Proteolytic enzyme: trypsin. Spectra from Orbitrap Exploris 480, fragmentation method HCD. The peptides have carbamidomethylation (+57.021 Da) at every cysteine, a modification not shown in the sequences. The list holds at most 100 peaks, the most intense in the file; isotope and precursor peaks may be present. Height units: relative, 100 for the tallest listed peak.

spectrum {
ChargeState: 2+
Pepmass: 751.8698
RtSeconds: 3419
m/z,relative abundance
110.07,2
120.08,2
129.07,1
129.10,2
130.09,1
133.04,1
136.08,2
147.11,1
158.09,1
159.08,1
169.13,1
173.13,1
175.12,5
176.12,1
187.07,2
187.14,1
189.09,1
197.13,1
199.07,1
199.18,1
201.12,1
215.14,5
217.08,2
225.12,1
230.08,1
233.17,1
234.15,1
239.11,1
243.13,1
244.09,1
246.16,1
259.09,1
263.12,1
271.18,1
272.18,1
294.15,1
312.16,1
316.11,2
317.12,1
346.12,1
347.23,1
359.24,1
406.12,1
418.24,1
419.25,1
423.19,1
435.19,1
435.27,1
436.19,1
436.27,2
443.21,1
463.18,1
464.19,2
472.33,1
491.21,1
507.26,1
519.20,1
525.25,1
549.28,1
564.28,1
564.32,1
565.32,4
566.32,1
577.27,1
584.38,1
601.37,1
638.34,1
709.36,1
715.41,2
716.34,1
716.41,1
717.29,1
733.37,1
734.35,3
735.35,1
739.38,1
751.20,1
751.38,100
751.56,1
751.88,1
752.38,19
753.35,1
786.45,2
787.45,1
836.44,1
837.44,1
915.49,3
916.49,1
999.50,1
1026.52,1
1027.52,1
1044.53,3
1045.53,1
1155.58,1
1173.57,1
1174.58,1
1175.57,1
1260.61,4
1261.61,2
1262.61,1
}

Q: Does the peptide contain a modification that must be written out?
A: None to report.

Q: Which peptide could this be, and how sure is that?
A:
  EISEEEANELLAR	confident

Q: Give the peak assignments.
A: a(2) = 215.14, y(1) = 175.12, y(11) = 1260.61, y(8) = 915.49, y(9) = 1044.53, y(7) = 786.45, y(11) 13C = 1261.61, y(6) = 715.41, y(9) 13C = 1045.53, b(2) = 243.13, y(8) 13C = 916.49, y(10) = 1173.57, y(4) = 472.33, b(3)-H2O = 312.16, y(2) = 246.16, y(7) 13C = 787.45, y(1) 13C = 176.12, y(3) = 359.24, int(SEE) = 346.12, y(10) 13C = 1174.58, b(2)-H2O = 225.12, y(5) = 601.37, y(11) 13C2 = 1262.61, y(1)-NH3 = 158.09, b(6) = 717.29, y(10) 13C2 = 1175.57, y(9)-H2O = 1026.52, y(6) 13C = 716.41, y(9)-H2O 13C = 1027.52